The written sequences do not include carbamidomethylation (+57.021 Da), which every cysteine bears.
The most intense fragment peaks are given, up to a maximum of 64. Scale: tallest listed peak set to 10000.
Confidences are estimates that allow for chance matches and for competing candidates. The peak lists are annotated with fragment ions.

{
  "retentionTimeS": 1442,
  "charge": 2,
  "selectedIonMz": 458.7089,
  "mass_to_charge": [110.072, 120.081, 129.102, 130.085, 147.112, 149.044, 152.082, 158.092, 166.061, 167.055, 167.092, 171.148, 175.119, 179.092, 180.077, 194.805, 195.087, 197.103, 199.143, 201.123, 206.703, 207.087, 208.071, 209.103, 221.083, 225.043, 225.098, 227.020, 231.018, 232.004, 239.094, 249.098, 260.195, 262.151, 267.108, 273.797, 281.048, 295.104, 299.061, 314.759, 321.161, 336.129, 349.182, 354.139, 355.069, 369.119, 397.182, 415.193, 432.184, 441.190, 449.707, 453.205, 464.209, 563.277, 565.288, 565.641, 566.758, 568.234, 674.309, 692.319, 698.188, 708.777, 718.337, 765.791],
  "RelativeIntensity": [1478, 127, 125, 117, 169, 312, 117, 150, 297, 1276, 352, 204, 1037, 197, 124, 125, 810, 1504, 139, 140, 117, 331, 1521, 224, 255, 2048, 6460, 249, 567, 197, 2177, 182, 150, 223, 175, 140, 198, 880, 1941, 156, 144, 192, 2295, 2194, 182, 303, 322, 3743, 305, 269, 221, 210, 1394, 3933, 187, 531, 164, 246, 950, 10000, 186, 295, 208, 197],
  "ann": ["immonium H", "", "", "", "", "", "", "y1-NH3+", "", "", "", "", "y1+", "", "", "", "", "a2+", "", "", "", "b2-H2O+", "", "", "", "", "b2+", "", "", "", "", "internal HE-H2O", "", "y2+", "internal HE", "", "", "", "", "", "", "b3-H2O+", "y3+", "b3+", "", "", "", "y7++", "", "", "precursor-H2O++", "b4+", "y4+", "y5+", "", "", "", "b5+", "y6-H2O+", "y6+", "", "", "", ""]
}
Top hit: SHEVDSSR
Estimated confidence: very high
PTMs: none; Chemical formula: C35H57N13O16; Calculated monoisotopic mass: 915.4046 Da; Precursor error: -1.5 ppm; Organism: Homo sapiens; Residues whose order the peaks leave open: none

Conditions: Derived from Homo sapiens. Fragmentation mode: HCD.